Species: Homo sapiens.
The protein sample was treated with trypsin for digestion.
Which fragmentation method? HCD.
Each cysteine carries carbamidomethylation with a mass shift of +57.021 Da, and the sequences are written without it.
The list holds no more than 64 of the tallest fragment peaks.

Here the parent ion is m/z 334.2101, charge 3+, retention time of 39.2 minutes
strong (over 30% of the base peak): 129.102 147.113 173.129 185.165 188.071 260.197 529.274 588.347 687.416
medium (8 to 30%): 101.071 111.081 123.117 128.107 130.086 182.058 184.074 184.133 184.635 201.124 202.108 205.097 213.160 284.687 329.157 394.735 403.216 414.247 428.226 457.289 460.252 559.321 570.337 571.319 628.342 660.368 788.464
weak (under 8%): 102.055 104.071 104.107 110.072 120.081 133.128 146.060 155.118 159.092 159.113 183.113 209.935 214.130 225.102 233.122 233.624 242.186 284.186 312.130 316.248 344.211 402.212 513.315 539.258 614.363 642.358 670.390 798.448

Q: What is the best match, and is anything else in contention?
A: LVTVGRDLK (0.99)

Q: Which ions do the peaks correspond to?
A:
129.102 → y1-H2O
130.086 → y1-NH3
147.113 → y1
185.165 → a2
213.160 → b2
242.186 → y2-H2O
260.197 → y2
329.157 → internal-GRD
344.211 → y6++
394.735 → y7++
414.247 → internal-TVGR
428.226 → internal-VGRD
513.315 → y4-H2O
570.337 → y5-H2O
571.319 → y5-NH3
588.347 → y5
670.390 → y6-NH3
687.416 → y6
788.464 → y7

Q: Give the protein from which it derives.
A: Guanine nucleotide-exchange factor SEC12 (PREB, Q9HCU5), residues 210 to 218.

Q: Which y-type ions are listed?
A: y1, y2, y5, y6 and y7.

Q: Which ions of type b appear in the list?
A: b2.